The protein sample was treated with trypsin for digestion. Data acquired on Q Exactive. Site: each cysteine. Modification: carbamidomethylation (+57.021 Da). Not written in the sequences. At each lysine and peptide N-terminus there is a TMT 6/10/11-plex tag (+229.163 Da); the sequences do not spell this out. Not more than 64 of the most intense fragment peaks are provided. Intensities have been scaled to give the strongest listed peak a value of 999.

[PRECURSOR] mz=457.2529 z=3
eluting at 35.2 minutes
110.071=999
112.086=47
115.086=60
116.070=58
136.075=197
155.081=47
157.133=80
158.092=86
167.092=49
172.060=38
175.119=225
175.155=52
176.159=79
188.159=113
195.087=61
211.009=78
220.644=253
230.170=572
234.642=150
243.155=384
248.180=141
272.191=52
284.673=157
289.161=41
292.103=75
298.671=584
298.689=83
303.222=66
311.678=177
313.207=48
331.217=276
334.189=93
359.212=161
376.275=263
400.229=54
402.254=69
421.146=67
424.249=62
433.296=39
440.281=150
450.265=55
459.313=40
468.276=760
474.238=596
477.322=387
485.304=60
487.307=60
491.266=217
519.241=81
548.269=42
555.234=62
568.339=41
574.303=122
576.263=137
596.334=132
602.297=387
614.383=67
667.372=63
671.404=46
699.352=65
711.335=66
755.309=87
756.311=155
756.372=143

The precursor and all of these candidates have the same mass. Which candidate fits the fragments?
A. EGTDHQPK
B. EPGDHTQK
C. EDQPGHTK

C, i.e. EDQPGHTK.

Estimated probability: 99%
Identified fragments: 110.071 [imm(H)] | 230.170 [intact tag] | 298.689 [y3-H2O++] | 331.217 [a1+] | 359.212 [b1+] | 376.275 [y1+] | 459.313 [y2-H2O+] | 474.238 [b2+] | 477.322 [y2+] | 574.303 [a3+] | 602.297 [b3+] | 614.383 [y3+] | 671.404 [y4+] | 699.352 [b4+] | 756.372 [b5+]